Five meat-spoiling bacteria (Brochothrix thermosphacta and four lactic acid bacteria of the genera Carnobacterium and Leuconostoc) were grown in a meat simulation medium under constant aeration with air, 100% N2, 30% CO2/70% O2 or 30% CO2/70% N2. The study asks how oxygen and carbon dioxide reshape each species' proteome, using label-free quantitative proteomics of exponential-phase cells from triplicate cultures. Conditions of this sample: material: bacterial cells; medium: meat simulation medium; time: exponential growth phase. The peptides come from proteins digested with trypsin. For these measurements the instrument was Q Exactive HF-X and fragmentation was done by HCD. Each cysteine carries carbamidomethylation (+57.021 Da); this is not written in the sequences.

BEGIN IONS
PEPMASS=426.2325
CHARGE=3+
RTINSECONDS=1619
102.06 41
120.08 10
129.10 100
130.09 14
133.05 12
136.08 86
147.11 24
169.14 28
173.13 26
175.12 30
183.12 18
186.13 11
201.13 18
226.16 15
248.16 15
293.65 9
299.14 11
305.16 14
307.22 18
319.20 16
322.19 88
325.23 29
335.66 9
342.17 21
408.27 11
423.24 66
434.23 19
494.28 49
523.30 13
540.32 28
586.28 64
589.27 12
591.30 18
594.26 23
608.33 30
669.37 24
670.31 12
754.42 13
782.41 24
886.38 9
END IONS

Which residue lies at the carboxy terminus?
Arginine [R].

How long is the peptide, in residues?
Number of residues: 11.

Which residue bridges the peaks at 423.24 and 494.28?
The difference is 71.04, which corresponds to alanine (A), residue mass 71.04.

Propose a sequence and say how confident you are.
1) KPVTNENATFR | 0.99

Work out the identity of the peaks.
* 102.06 = immonium E
* 120.08 = immonium F
* 175.12 = y1
* 226.16 = b2
* 305.16 = y2-NH3
* 307.22 = b3-H2O
* 322.19 = y2
* 325.23 = b3
* 408.27 = b4-H2O
* 423.24 = y3
* 494.28 = y4
* 523.30 = b5-NH3
* 540.32 = b5
* 591.30 = y5-NH3
* 608.33 = y5
* 669.37 = b6
Probably co-isolated: VKYYECDATK (3+, m/z 426.21): y1 147.11, y2 248.16, y3 319.20, y4 434.23, y5 594.26, y7 886.38